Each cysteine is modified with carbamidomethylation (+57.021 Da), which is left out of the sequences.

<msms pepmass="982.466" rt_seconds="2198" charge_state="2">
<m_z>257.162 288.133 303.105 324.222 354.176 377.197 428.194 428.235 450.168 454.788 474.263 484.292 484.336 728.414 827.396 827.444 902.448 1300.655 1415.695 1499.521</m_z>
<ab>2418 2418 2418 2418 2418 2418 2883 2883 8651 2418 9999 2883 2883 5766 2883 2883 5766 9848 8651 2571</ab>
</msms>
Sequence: [Acetyl]-MEFVDPIVTSDDVPETK
Conf.: fairly confident
Not ruled out: none close
Elemental formula: C86H134N18O32S; Backbone bonds with an ion: 6 of 16; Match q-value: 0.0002
Annotation: [(474.26, "y4"), (1300.66, "y12"), (450.17, "b3"), (1415.70, "y13"), (303.11, "b2"), (377.20, "y3")]

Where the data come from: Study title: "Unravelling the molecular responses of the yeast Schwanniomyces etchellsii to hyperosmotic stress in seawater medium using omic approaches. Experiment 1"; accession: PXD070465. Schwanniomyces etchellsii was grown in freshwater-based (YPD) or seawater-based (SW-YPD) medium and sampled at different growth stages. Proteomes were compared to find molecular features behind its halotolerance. Cleaved with trypsin. MS/MS acquired on TripleTOF 6600+.